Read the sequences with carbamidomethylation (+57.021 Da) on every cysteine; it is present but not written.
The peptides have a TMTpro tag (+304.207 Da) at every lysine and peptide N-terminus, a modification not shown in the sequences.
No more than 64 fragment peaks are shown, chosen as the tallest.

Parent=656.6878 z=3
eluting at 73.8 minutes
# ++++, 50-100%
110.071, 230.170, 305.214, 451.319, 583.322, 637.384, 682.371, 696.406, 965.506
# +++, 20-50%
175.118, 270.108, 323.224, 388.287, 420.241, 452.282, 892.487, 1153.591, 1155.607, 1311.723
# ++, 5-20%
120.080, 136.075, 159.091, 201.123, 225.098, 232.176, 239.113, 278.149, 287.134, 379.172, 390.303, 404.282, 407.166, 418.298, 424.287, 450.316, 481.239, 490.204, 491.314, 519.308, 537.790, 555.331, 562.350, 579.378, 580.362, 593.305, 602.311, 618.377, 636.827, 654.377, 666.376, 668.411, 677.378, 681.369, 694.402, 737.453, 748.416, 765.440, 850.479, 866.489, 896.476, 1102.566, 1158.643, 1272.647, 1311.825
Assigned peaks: y1 451.319; y2 580.362; y3 637.384; y4 765.440; y5 866.489; y9 1272.647; y9(2+) 636.827; b1 452.282; b2 583.322; b3 696.406; b5 850.479; b6 965.506; b7 1102.566; b8(2+) 602.311; y2-H2O 562.350; y4-NH3 748.416; b8-H2O(2+) 593.305; a1 424.287; a2 555.331; a3 668.411; internal HT 239.113; internal PGD 270.108; internal TQG 287.134; internal PGDH 407.166; H immonium 110.071; F immonium 120.080; intact tag 305.214
Best candidate: FMLPGDHTQGEK
Reliability: 99%
Modifications: only the fixed ones
Calculated mass: 1967.0432 Da
Mass error: -0.8 ppm
Cleavages seen: 10 of 11
Source protein: Metalloreductase STEAP3 (Steap3, Q8CI59)
Neutral mass: 1967.042 Da
Residues the ladder does not order: P4-G5

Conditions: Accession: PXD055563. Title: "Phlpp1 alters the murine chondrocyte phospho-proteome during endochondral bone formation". Sample source (organism): Mus musculus. Conditions of this sample: material: chondrocytes; extract: total protein (unenriched); fraction: 12. Digestion of the proteins employed trypsin. The measurements were made on Orbitrap Fusion Lumos.